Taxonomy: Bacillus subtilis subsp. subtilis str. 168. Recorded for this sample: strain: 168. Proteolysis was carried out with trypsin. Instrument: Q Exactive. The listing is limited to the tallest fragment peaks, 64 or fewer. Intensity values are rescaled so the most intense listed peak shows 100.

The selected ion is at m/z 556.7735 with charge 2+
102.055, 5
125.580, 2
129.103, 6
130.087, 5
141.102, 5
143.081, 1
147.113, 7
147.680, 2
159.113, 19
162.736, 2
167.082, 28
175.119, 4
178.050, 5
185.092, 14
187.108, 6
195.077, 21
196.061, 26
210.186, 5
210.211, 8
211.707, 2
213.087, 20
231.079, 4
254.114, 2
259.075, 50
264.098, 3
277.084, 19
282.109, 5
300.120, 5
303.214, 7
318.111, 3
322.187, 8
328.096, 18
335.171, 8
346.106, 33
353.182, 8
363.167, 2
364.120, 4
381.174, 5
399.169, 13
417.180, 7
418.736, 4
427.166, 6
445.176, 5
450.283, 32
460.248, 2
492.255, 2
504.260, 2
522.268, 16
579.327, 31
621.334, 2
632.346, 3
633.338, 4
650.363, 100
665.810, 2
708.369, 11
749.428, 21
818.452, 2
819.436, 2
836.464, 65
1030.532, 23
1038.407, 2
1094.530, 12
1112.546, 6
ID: EM(ox)SVAEFRK
Certainty: firm
Elemental formula: C47H77N13O16S | Precursor mass error: -0.7 ppm | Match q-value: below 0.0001 | From protein: Isoleucine--tRNA ligase (ileS, Q45477) | Position in protein: 115-123 | Species: Bacillus subtilis
Annotated peaks:
102.055, 5 a1
125.580, 2 unassigned
129.103, 6 y1-18
130.087, 5 y1-17
141.102, 5 unassigned
143.081, 1 unassigned
147.113, 7 y1
147.680, 2 unassigned
159.113, 19 SV-28 internal
162.736, 2 unassigned
167.082, 28 unassigned
175.119, 4 unassigned
178.050, 5 unassigned
185.092, 14 unassigned
187.108, 6 SV internal
195.077, 21 unassigned
196.061, 26 unassigned
210.186, 5 unassigned
210.211, 8 unassigned
211.707, 2 unassigned
213.087, 20 b2-64
231.079, 4 unassigned
254.114, 2 unassigned
259.075, 50 b2-18
264.098, 3 unassigned
277.084, 19 b2
282.109, 5 unassigned
300.120, 5 b3-64
303.214, 7 y2
318.111, 3 unassigned
322.187, 8 unassigned
328.096, 18 unassigned
335.171, 8 unassigned
346.106, 33 b3-18
353.182, 8 unassigned
363.167, 2 unassigned
364.120, 4 b3
381.174, 5 unassigned
399.169, 13 unassigned
417.180, 7 unassigned
418.736, 4 y7^2
427.166, 6 unassigned
445.176, 5 b4-18
450.283, 32 y3
460.248, 2 unassigned
492.255, 2 y8^2
504.260, 2 AEFR internal
522.268, 16 unassigned
579.327, 31 y4
621.334, 2 unassigned
632.346, 3 unassigned
633.338, 4 y5-17
650.363, 100 y5
665.810, 2 unassigned
708.369, 11 unassigned
749.428, 21 y6
818.452, 2 y7-18
819.436, 2 y7-17
836.464, 65 y7
1030.532, 23 unassigned
1038.407, 2 unassigned
1094.530, 12 unassigned
1112.546, 6 parent